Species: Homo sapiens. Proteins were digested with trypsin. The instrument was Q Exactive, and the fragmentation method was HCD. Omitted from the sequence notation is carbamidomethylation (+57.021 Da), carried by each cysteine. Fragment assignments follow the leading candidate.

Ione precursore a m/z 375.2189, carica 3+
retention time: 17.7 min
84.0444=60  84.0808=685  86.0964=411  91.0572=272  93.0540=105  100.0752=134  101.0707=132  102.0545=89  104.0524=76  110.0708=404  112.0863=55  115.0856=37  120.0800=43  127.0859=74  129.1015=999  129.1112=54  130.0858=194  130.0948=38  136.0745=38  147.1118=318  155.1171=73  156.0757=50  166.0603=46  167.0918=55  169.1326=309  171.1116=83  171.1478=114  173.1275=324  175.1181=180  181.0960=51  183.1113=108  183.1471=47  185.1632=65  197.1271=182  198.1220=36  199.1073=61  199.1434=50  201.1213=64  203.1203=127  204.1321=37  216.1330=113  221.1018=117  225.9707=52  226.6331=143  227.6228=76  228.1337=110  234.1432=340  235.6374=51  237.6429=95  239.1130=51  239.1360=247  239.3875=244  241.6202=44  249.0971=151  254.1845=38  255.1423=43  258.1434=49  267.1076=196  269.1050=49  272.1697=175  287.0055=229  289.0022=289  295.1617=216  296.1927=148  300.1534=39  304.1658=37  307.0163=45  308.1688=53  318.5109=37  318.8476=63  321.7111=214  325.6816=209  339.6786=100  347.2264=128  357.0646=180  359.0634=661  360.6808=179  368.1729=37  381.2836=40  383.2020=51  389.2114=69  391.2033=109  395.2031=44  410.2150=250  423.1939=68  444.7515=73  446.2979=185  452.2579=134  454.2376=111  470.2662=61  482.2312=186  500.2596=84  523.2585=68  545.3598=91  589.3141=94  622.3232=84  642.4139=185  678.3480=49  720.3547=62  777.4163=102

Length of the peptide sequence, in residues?
Its length is 10 residues.

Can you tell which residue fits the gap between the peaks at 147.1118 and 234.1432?
A residue mass of 87.0320, that of serine (S), matches the observed gap of 87.0314.

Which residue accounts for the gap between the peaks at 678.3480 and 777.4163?
The two peaks differ by 99.0683; this matches valine (V), residue mass 99.0684.

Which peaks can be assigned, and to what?
* 147.1118 = y1 +K
* 234.1432 = y2 +S
* 347.2264 = y3 +I
* 446.2979 = y4 +V
* 545.3598 = y5 +V
* 642.4139 = y6 +P
* 321.7111 = y6 2+
* 216.1330 = b2 +SK
* 482.2312 = b4 +EH
* 241.6202 = b4 2+
* 678.3480 = b6 +PV
* 339.6786 = b6 2+
* 777.4163 = b7 +V
* 389.2114 = b7 2+
* 129.1015 = y1-H2O
* 130.0858 = y1-NH3
* 198.1220 = b2-H2O
* 199.1073 = b2-NH3
* 454.2376 = a4
* 296.1927 = int PVV
* 395.2031 = int KEH
* 84.0444 = imm E-H2O
* 84.0808 = imm K-NH3
* 86.0964 = imm L/I
* 102.0545 = imm E
* 110.0708 = imm H

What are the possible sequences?
SKEHPVVISK
Certainty: near certain